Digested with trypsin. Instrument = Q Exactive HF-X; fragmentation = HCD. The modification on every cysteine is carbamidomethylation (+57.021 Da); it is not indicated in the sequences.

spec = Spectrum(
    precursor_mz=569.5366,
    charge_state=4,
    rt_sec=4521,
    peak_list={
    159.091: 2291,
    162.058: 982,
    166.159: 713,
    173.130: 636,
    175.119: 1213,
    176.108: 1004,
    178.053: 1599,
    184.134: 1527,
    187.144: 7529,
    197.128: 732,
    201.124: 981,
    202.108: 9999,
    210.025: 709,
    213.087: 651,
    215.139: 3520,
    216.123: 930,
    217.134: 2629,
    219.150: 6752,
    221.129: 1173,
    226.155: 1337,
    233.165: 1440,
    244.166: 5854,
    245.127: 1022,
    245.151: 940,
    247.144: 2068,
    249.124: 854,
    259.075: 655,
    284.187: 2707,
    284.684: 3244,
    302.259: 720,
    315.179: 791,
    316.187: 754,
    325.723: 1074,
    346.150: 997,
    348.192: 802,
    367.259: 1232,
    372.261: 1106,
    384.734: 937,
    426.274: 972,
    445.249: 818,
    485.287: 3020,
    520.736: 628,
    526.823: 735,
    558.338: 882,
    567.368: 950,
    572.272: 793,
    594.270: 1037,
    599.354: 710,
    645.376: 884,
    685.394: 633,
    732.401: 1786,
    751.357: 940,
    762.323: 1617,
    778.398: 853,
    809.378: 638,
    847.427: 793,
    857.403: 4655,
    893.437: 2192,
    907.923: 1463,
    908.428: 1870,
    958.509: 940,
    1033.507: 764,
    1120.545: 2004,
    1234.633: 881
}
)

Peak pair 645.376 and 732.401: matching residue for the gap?
The spacing of 87.025 matches serine (S), whose residue mass is 87.032.

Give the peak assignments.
{"244.17": "y2 +PK", "372.26": "y3 +K", "558.34": "y4 +W", "645.38": "y5 +S", "732.40": "y6 +S", "847.43": "y7 +D", "1033.51": "y8 +W", "1120.55": "y9 +S", "751.36": "y12^2 +MHL", "857.40": "y14^2 +PD", "907.92": "y15^2 +T", "247.14": "b2 +VF", "348.19": "b3 +T", "226.16": "y2-18", "219.15": "a2", "316.19": "int. TLT", "594.27": "int. PDMHL", "159.09": "Imm-W", "908.43": "y15^2 iso1"}

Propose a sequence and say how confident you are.
VFTLTPDMHLSWDSSWKPK
Confidence in the match: high
Runners-up: none found

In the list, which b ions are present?
b2 and b3.